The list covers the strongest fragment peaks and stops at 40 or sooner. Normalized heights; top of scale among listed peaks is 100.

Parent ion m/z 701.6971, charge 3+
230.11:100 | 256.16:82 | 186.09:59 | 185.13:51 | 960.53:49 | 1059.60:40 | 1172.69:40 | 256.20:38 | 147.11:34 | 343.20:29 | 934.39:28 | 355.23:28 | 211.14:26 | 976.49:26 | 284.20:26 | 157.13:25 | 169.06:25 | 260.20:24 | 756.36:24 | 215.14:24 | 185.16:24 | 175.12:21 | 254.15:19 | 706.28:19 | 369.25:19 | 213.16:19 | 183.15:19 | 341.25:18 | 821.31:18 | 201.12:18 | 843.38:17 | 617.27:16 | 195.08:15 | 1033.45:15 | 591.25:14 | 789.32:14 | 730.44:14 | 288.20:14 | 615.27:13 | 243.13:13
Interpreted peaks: 147.11 = y1 | 976.49 = y9 | 284.20 = b2 | 256.20 = a2
Proposed peptides:
- [Carbamidomethyl]-LISLTDENALSGNEELTVK: 0.35
Neutral mass: 2102.069 Da

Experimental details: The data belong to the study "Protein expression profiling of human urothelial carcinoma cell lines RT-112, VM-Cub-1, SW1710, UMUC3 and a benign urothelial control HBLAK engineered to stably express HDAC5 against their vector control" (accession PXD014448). Biological source: Homo sapiens. The sample: strain: UM-UC-3; material: cultured cells; genotype: empty vector control; health: urothelial carcinoma; medium: DMEM GlutaMAX with 10% fetal calf serum. Proteolysis was carried out with trypsin. Which instrument and fragmentation? Q Exactive and HCD.